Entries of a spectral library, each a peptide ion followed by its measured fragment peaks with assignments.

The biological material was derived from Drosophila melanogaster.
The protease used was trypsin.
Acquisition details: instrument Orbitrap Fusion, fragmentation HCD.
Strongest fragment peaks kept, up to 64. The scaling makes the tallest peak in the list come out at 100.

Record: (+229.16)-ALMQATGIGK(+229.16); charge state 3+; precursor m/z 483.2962
143.1181 7 [int(GI-CO)]
155.0818 3 [int(AT-H2O)]
159.0767 1 [int(TG)]
171.1131 1 [int(GI)]
173.0924 1 [int(AT)]
183.0767 2
212.1033 2
230.1705 14 [intact tag]
260.1067 1 [int(MQ)]
266.1138 2
273.1700 3
273.2126 3 [a1]
281.6831 1
283.1403 2
301.2076 13 [b1]
337.1992 4
372.7179 1
376.2761 11 [y1]
386.2969 5 [a2]
405.7231 1
414.2375 4
414.2917 53 [b2]
420.2362 2
428.7499 4
432.2943 2
433.2974 100 [y2]
442.7472 1
517.3377 5 [a3]
545.3327 59 [b3]
546.3817 15 [y3]
547.3328 1
562.3593 14
603.4037 32 [y4]
645.3968 8 [a4]
673.3915 43 [b4]
686.4413 1 [y5-H2O]
699.4071 1
704.4518 10 [y5]
716.4339 3 [a5]
727.4021 1 [b5-NH3]
744.4292 15 [b5]
757.4786 2 [y6-H2O]
775.4892 3 [y6]
801.4504 1
817.4821 1 [a6]
827.4667 1 [b6-H2O]
845.4771 5 [b6]
858.4707 1
884.4882 4 [b7-H2O]
902.4987 9 [b7]
P(correct): 0.99

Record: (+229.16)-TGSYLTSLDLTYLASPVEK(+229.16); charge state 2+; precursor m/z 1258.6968
136.0753 10 [imm(Y)]
173.3909 8
176.1595 4
230.1695 71 [intact tag]
303.2216 5 [a1]
312.1543 4
316.1485 3 [int(SLD)]
320.9627 3
331.2168 12 [b1]
359.2498 3 [y1-NH3]
362.5295 3
376.2743 49 [y1]
377.6028 3
388.2382 11 [b2]
407.7650 3
444.9292 3
447.2750 8 [a3]
452.2410 3
475.2697 35 [b3]
505.3171 30 [y2]
512.2712 3
610.3387 27 [y9-NH3++]
620.3227 3 [b4-H2O]
629.2849 3
632.8083 3
638.3332 47 [b4]
683.4292 3 [y4-H2O]
701.4377 100 [y4]
723.4214 16 [a5]
751.4162 44 [b5]
788.4695 52 [y5]
808.4388 3
811.6375 3
822.7895 3
824.4691 5 [a6]
834.4546 4 [b6-H2O]
852.4636 40 [b6]
859.5046 34 [y6]
903.4747 4
921.4866 12 [b7-H2O]
939.4959 28 [b7]
959.5484 3
972.5898 20 [y7]
1024.5861 3 [a8]
1034.5698 5 [b8-H2O]
1052.5787 11 [b8]
1069.6036 3
1077.3379 3
1135.6523 15 [y8]
1149.5966 5 [b9-H2O]
1167.6051 73 [b9]
1236.7004 9 [y9]
1250.1935 4
1262.6842 3 [b10-H2O]
1280.6903 22 [b10]
1349.7852 12 [y10]
1363.7251 14 [b11-H2O]
1381.7391 17 [b11]
1516.8046 3 [a12]
1526.7903 4 [b12-H2O]
1529.9524 3
1544.7899 3 [b12]
1658.8928 4
1769.0488 3
P(correct): 0.99

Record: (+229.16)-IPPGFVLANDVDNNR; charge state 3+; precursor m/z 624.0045
120.0806 42 [imm(F)]
157.1333 4 [int(LA-CO)]
158.0921 4 [y1-NH3]
175.1186 14 [y1]
185.1280 3 [int(LA)]
185.1644 4 [int(VL-CO)]
186.0870 3 [int(AN)]
213.1592 2 [int(VL)]
220.6566 2
230.0766 7 [int(ND)]
230.1696 19 [intact tag]
248.1800 4
249.0863 2
252.1335 3 [int(PPG)]
272.1345 5 [y2-NH3]
272.1711 2
286.1501 3
289.1611 4 [y2]
301.1134 5 [int(AND)]
302.1490 2 [int(PGF)]
315.2584 10 [a1]
329.1445 2 [int(NDV)]
343.2532 51 [b1]
355.1601 3
357.2297 2
360.1544 2
369.1507 2
371.2068 15
371.2266 4
376.2746 9
386.1770 7 [y3-NH3]
399.2015 23 [int(PPGF)]
403.2037 38 [y3]
414.1977 2 [int(LAND)]
440.3058 5 [b2]
467.1512 2
470.2750 11
473.3274 4
475.2245 4
484.1776 3
498.2699 14 [int(PPGFV)]
501.2039 5 [y4-NH3]
518.2303 19 [y4]
588.3087 3
594.3798 59 [b4]
600.2709 2 [y5-NH3]
611.3535 3 [int(PPGFVL)]
617.2986 34 [y5]
689.3558 6
713.4531 19 [a5]
732.3254 17 [y6]
741.4480 100 [b5]
812.5212 10 [a6]
829.3415 10 [y7-NH3]
840.5162 41 [b6]
846.3681 35 [y7]
857.3343 2
900.3782 10 [y8-NH3]
901.5095 2
917.4052 38 [y8]
953.6010 3 [b7]
1013.4625 5 [y9-NH3]
1030.4886 17 [y9]
1130.5596 2
P(correct): 0.99